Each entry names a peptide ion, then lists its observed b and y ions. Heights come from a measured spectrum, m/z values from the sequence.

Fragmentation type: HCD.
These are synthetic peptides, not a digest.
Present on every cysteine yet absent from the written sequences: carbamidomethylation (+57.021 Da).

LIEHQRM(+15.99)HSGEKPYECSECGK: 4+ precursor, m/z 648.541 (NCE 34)
147.113 / 0.59 y1
204.134 / 0.45 y2
227.175 / 0.80 b2
364.165 / 0.65 y3
565.218 / 0.51 y9(2+)
580.240 / 0.46 y5
667.817 / 0.32 b11(2+)
700.296 / 0.31 y17(3+)
740.270 / 0.92 y6
745.982 / 0.48 y18(3+)
765.814 / 0.31 y13(2+)
788.997 / 0.90 y19(3+)
826.691 / 0.46 y20(3+)
869.313 / 0.75 y7
1032.376 / 0.74 y8
1129.429 / 1.00 y9

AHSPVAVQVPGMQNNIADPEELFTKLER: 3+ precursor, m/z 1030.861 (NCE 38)
175.119 / 0.17 y1
209.103 / 0.55 b2
282.150 / 0.02 b6(2+)
296.135 / 0.36 b3
304.162 / 0.05 y2
417.246 / 0.07 y3
492.257 / 0.07 b5
545.341 / 0.05 y4
563.294 / 0.11 b6
631.343 / 0.09 y10(2+)
646.388 / 0.10 y5
662.362 / 0.15 b7
790.421 / 0.20 b8
793.457 / 0.13 y6
889.489 / 0.26 b9
906.541 / 0.14 y7
1035.583 / 0.11 y8
1043.563 / 0.03 b11
1164.626 / 0.05 y9
1174.604 / 0.03 b12
1261.679 / 1.00 y10
1376.706 / 0.11 y11
1447.743 / 0.25 y12
1560.827 / 0.04 y13
1674.870 / 0.03 y14

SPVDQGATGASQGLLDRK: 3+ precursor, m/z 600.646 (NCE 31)
147.113 / 0.10 y1
185.092 / 0.41 b2
284.160 / 0.22 b3
303.214 / 0.24 y2
322.708 / 0.02 y5(2+)
351.219 / 0.09 y6(2+)
399.187 / 0.25 b4
415.248 / 0.06 y7(2+)
418.241 / 0.13 y3
458.764 / 0.17 y8(2+)
494.283 / 0.05 y9(2+)
522.793 / 0.10 y10(2+)
527.246 / 0.10 b5
531.325 / 0.26 y4
573.317 / 0.18 y11(2+)
584.267 / 0.05 b6
608.836 / 0.11 y12(2+)
637.347 / 0.65 y13(2+)
644.409 / 0.09 y5
655.305 / 0.07 b7
701.430 / 0.47 y6
756.352 / 0.04 b8
758.889 / 1.00 y15(2+)
808.424 / 0.54 y16(2+)
813.374 / 0.11 b9
829.489 / 0.15 y7
856.950 / 0.03 y17(2+)
884.411 / 0.09 b10
916.521 / 0.21 y8
987.558 / 0.06 y9
1044.580 / 0.12 y10
1145.627 / 0.08 y11
1156.523 / 0.03 b13
1273.686 / 0.03 y13

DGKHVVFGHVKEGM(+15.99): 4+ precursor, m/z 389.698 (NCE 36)
166.053 / 0.94 y1
173.056 / 0.15 b2
219.608 / 0.74 b4(2+)
223.075 / 0.29 y2
269.143 / 0.23 b5(2+)
290.144 / 0.03 y5(2+)
301.151 / 0.18 b3
318.677 / 0.15 b6(2+)
326.503 / 0.14 b9(3+)
352.117 / 0.11 y3
358.673 / 0.99 y6(2+)
387.184 / 0.71 y7(2+)
392.211 / 0.16 b7(2+)
419.213 / 0.40 y11(3+)
420.722 / 0.15 b8(2+)
438.210 / 0.90 b4
445.239 / 0.05 b12(3+)
460.718 / 1.00 y8(2+)
461.912 / 0.06 y12(3+)
464.246 / 0.08 b13(3+)
480.212 / 0.77 y4
480.919 / 0.17 y13(3+)
489.251 / 0.27 b9(2+)
510.253 / 0.34 y9(2+)
537.278 / 0.59 b5
538.785 / 0.03 b10(2+)
559.787 / 0.10 y10(2+)
579.281 / 0.60 y5
628.316 / 0.12 y11(2+)
636.346 / 0.09 b6
692.364 / 0.02 y12(2+)
716.340 / 0.07 y6
773.361 / 0.21 y7
840.436 / 0.05 b8
920.429 / 0.09 y8
1019.498 / 0.03 y9